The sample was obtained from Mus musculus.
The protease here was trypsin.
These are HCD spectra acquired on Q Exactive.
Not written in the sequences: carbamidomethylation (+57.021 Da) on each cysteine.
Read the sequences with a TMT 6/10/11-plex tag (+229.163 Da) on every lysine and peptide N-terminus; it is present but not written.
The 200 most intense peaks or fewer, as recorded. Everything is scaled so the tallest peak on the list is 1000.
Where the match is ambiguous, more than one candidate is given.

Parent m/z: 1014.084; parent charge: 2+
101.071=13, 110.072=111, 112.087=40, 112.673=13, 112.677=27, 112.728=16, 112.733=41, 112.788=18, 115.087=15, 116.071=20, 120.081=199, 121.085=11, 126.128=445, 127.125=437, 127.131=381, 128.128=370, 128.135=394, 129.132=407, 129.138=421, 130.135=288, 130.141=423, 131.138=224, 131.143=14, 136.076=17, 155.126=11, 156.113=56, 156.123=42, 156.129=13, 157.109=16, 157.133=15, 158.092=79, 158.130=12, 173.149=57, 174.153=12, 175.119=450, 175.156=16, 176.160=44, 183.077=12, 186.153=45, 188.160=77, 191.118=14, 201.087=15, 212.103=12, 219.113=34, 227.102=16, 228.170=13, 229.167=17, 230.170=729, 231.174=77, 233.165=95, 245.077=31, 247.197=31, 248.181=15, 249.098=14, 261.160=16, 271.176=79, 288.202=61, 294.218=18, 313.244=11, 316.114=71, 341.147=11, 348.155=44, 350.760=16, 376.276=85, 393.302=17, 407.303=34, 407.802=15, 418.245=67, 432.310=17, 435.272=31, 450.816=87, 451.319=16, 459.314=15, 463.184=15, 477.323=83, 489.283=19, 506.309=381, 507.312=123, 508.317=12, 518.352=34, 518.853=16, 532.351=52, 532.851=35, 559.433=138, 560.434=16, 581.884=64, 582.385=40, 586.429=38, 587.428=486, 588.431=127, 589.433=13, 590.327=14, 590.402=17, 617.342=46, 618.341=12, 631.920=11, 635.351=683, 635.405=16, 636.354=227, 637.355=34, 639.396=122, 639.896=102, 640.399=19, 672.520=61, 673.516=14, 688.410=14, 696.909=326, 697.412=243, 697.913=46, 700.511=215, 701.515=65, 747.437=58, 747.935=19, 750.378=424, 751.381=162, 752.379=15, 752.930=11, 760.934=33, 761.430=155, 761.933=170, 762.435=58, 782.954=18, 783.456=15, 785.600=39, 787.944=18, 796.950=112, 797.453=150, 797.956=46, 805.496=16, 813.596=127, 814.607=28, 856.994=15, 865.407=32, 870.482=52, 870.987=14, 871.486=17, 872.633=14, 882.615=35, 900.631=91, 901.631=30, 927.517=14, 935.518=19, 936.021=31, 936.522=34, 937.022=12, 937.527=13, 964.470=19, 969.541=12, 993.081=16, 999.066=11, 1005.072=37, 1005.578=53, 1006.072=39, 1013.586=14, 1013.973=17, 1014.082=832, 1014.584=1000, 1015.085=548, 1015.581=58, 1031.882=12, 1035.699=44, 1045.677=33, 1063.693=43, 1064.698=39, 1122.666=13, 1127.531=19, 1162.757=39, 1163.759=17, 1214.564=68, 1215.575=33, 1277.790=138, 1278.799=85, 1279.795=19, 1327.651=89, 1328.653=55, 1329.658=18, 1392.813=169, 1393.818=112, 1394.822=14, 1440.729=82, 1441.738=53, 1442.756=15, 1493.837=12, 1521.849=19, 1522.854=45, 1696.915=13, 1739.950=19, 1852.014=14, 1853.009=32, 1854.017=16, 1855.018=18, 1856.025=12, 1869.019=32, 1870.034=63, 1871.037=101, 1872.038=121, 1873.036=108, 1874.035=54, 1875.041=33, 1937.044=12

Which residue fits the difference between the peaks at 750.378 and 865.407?
The residue mass of aspartate (D) is 115.027, which matches the gap of 115.029.

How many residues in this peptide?
13 residues.

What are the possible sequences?
KLLSYVDDEAFIR (99%)

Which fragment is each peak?
112.087 (R-17 immonium); 120.081 (F immonium); 121.085 (F immonium iso1); 126.128 (reporter); 127.125 (reporter); 127.131 (reporter); 128.128 (reporter); 128.135 (reporter); 129.132 (reporter); 129.138 (reporter); 130.135 (reporter); 130.141 (reporter); 131.138 (reporter); 131.143 (reporter); 136.076 (Y immonium); 157.109 (y1-18); 158.092 (y1-17); 175.119 (y1); 183.077 (int(EA-18)); 191.118 (int(AF-28)); 201.087 (int(EA)); 219.113 (int(AF)); 230.170 (cleaved tag); 231.174 (cleaved tag iso1); 233.165 (int(FI-28)); 245.077 (int(DE)); 261.160 (int(FI)); 271.176 (y2-17); 288.202 (y2); 316.114 (int(DEA)); 348.155 (int(EAF)); 418.245 (y3-17); 435.272 (y3); 463.184 (int(DEAF)); 489.283 (y4-17); 506.309 (y4); 507.312 (y4 iso1); 508.317 (y4 iso2); 559.433 (a1); 560.434 (a1 iso1); 581.884 (b6(2+)); 582.385 (b6(2+) iso1); 587.428 (b1); 588.431 (b1 iso1); 589.433 (b1 iso2); 617.342 (y5-18); 618.341 (y5-18 iso1); 635.351 (y5); 636.354 (y5 iso1); 637.355 (y5 iso2); 639.396 (b7(2+)); 639.896 (b7(2+) iso1); 640.399 (b7(2+) iso2); 672.520 (a2); 696.909 (b8(2+)); 697.412 (b8(2+) iso1); 697.913 (b8(2+) iso2); 700.511 (b2); 701.515 (b2 iso1); 750.378 (y6); 751.381 (y6 iso1); 752.379 (y6 iso2); 761.430 (b9(2+)); 761.933 (b9(2+) iso1); 762.435 (b9(2+) iso2); 785.600 (a3); 787.944 (b10-18(2+)); 796.950 (b10(2+)); 797.453 (b10(2+) iso1); 797.956 (b10(2+) iso2); 813.596 (b3); 814.607 (b3 iso1); 865.407 (y7); 870.482 (b11(2+)); 870.987 (b11(2+) iso1); 871.486 (b11(2+) iso2); 872.633 (a4); 882.615 (b4-18); 900.631 (b4); 901.631 (b4 iso1); 964.470 (y8); 1005.072 (p-18(2+)); 1005.578 (p-17(2+)); 1006.072 (p-17(2+) iso1); 1014.082 (p(2+)); 1014.584 (p(2+) iso1); 1015.085 (p(2+) iso2); 1015.581 (p(2+) iso3); 1035.699 (a5); 1045.677 (b5-18); 1063.693 (b5); 1064.698 (b5 iso1); 1127.531 (y9); 1162.757 (b6); 1163.759 (b6 iso1); 1214.564 (y10); 1215.575 (y10 iso1); 1277.790 (b7); 1278.799 (b7 iso1); 1279.795 (b7 iso2); 1327.651 (y11); 1328.653 (y11 iso1); 1329.658 (y11 iso2); 1392.813 (b8); 1393.818 (b8 iso1); 1394.822 (b8 iso2); 1440.729 (y12); 1441.738 (y12 iso1); 1521.849 (b9); 1739.950 (b11)